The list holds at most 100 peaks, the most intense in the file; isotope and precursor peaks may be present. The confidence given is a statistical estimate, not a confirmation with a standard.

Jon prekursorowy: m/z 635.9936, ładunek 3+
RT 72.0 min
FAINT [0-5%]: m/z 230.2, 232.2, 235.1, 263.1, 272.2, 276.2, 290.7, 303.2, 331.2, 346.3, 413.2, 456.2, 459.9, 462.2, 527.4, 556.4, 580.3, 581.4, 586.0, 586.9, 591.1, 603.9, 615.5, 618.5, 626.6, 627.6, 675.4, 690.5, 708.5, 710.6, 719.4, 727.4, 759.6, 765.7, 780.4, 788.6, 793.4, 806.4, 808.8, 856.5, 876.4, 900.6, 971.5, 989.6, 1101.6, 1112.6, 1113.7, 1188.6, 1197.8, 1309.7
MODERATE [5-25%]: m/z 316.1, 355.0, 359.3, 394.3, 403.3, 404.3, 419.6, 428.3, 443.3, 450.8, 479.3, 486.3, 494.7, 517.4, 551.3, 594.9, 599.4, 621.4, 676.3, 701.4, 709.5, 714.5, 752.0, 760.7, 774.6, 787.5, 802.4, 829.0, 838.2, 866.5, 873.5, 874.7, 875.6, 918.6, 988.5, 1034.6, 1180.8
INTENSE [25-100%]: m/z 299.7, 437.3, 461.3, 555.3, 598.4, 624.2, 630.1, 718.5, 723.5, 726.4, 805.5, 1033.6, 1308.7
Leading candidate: (+229.16)-EPVYSLDFQHGTAGR
Posterior probability: 99%
Modifications: a TMT 6/10/11-plex tag on the N-terminus
Elemental formula: C82[13C]4H129N22[15N]O26
Calculated monoisotopic mass: 1904.9584 Da
Backbone bonds with an ion: 13 of 14
Protein match: Chromatin assembly factor 1 subunit B (CHAF1B, Q13112)
Position in protein: 14-28
Species: Homo sapiens
Precursor neutral mass: 1904.959 Da
Peak annotations: 232.2 is y2, 299.7 is y6^2+, 303.2 is y3, 331.2 is a1, 359.3 is b1, 404.3 is y4, 437.3 is y8^2+, 443.3 is y5-H2O, 461.3 is y5, 462.2 is y5 13C, 494.7 is y9^2+, 517.4 is b7^2+, 527.4 is a3, 551.3 is y10^2+, 555.3 is b3, 556.4 is b3 13C, 580.3 is y6-H2O, 594.9 is y11^2+, 598.4 is y6, 599.4 is y6 13C, 630.1 is precursor-H2O^3+, 701.4 is b4-NH3, 718.5 is b4, 719.4 is b4 13C, 723.5 is b10^2+, 726.4 is y7, 727.4 is y7 13C, 752.0 is b11^2+, 774.6 is y14^2+, 787.5 is b5-H2O, 788.6 is b5-H2O 13C, 802.4 is b12^2+, 805.5 is b5, 806.4 is b5 13C, 838.2 is b13^2+, 866.5 is b14^2+, 873.5 is y8, 900.6 is b6-H2O, 918.6 is b6, 988.5 is y9, 989.6 is y9 13C, 1033.6 is b7, 1034.6 is b7 13C, 1101.6 is y10, 1180.8 is b8, 1188.6 is y11, 1308.7 is b9, 1309.7 is b9 13C

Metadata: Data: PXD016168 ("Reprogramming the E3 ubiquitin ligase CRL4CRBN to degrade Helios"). Sampled organism(s): Homo sapiens. Recorded for this sample: run type: fraction series; strain: Jurkat; material: cells; health: T-cell acute lymphoblastic leukemia cell line; time: 4 hours; tmt channels: vehicle (DMSO) x3, ALV1 1 µM, ALV2 1 µM; fraction: 14. Digestion protease: trypsin. Which instrument and fragmentation? Orbitrap Fusion Lumos and CID. Expect fragment mass errors of up to 0.5 m/z.